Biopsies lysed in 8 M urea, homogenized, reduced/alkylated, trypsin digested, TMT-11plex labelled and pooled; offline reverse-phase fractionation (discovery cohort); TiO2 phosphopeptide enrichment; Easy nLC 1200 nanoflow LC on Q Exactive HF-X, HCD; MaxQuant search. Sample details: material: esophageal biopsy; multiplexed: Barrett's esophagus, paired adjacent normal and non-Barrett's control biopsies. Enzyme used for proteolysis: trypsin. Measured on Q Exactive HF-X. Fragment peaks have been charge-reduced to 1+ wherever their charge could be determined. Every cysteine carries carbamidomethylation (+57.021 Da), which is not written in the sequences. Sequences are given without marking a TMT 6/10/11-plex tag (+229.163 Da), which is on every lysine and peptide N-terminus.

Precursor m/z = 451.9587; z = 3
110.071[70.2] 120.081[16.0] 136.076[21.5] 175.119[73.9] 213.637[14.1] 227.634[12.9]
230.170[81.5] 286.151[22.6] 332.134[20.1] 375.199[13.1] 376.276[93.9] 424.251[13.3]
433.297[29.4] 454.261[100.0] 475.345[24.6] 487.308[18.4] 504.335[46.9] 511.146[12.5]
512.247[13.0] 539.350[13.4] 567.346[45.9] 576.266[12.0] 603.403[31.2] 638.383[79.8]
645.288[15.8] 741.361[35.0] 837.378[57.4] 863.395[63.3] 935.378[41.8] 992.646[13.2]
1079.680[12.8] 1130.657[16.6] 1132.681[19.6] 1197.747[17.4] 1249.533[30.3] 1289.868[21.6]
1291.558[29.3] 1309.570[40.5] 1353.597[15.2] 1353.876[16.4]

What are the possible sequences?
SHLAIVQK - 99%

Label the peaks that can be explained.
| m/z | ion |
|---|---|
| 110.071 | imm(H) |
| 227.634 | b2^2 |
| 230.170 | whole tag |
| 376.276 | y1 |
| 454.261 | b2 |
| 487.308 | y2-NH3 |
| 504.335 | y2 |
| 539.350 | a3 |
| 567.346 | b3 |
| 603.403 | y3 |
| 638.383 | b4 |

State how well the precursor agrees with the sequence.
Since the calculated m/z is 451.9588, the error works out to -0.2 ppm.

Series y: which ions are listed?
y1, y2 and y3.

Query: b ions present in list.
b2, b3 and b4.